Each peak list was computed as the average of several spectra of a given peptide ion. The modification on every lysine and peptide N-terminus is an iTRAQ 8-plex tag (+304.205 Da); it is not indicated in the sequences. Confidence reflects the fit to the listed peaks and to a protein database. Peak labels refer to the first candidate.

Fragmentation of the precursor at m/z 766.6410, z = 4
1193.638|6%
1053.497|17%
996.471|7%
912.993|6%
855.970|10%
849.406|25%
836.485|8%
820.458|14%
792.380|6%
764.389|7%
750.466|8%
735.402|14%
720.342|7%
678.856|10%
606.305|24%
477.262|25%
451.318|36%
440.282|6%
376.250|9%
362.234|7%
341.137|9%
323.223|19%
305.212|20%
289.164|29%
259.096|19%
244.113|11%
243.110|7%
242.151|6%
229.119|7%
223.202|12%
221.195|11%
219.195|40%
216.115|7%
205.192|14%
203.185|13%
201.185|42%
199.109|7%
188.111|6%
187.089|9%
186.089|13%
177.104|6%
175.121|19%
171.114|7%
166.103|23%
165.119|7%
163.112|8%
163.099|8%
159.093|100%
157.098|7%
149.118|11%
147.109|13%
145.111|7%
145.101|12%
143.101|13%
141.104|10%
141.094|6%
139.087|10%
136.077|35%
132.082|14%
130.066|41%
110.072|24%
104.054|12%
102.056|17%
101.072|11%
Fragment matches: 175.12 = y1 +R, 289.16 = y2 +N, 836.49 = y4 +KD, 1193.64 = y7 +ELD, 678.86 = y8++ +Y, 735.40 = y9++ +L, 820.46 = y11++ +GI, 855.97 = y12++ +A, 912.99 = y13++ +N, 362.23 = b1 +G, 477.26 = b2 +D, 606.31 = b3 +E, 792.38 = b4 +W, 849.41 = b5 +G, 996.47 = b6 +F, 1053.50 = b7 +G, 764.39 = a4, 242.15 = int. AGI, 243.11 = int. NAG, 102.06 = E immonium, 136.08 = Y immonium, 159.09 = W immonium, 305.21 = tag ion
Possible peptides:
* GDEWGFGWNAGILYELDKDNR [99%]
Mods: only the fixed ones
Calculated monoisotopic mass: 3062.5348 Da
Intensity explained: 43%

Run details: Sample origin: Escherichia coli. Fragmentation mode: HCD.